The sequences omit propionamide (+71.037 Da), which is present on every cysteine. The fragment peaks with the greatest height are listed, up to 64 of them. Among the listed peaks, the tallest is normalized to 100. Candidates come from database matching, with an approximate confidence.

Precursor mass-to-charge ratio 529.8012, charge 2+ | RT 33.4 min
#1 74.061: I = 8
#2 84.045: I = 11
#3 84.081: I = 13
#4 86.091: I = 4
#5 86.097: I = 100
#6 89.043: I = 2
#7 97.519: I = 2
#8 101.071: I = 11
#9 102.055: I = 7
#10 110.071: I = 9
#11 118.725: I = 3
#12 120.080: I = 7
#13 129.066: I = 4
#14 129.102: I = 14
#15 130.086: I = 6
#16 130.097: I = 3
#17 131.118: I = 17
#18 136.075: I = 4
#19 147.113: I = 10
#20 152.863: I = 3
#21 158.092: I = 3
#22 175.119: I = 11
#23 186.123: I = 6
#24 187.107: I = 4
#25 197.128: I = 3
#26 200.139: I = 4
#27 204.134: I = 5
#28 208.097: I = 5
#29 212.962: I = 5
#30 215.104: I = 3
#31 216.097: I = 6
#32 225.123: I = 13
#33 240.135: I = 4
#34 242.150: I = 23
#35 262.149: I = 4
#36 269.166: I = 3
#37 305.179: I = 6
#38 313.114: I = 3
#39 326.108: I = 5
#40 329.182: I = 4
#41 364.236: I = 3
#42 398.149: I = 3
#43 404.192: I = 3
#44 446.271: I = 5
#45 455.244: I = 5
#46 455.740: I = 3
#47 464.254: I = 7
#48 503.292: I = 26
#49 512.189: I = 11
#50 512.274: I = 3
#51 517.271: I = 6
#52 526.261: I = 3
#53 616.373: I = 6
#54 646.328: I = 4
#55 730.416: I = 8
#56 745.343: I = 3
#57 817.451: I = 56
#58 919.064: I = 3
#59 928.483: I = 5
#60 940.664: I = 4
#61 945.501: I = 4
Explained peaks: 175.119 -> y1 +R, 262.149 -> y2 +S, 446.271 -> y4 +AL, 503.292 -> y5 +G, 616.373 -> y6 +L, 730.416 -> y7 +N, 817.451 -> y8 +S, 945.501 -> y9 +Q, 242.150 -> b2 +IQ, 329.182 -> b3 +S, 158.092 -> y1-NH3, 928.483 -> y9-NH3, 464.254 -> y9-H2O++, 225.123 -> b2-NH3, 129.066 -> internal-GA, 216.097 -> internal-QS, 84.045 -> Q-NH3 immonium, 86.097 -> L/I immonium, 101.071 -> Q immonium
Peptide: IQSNLGALSR
Posterior probability: 99%
Other possibilities: nothing close
Formula: C44H79N15O15
Calculated mass: 1057.5880 Da
Error: -0.2 ppm
Bonds covered: 8 of 9
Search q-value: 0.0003
Protein: Caveolae-associated protein 3 (CAVIN3, A4FV37)
Residues: 60-69
Organism: Bos taurus
Neutral mass: 1057.588 Da
Residues the ladder does not order: A7-L8

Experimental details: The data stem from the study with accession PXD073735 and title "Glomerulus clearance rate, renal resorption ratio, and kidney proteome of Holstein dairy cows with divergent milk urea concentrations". Sample source (organism): Bos taurus. Sample details: strain: German Holstein; material: kidney cortex and medulla; medium: total mixed ration, 15% crude protein. Enzyme used for proteolysis: trypsin. Run on Q Exactive HF.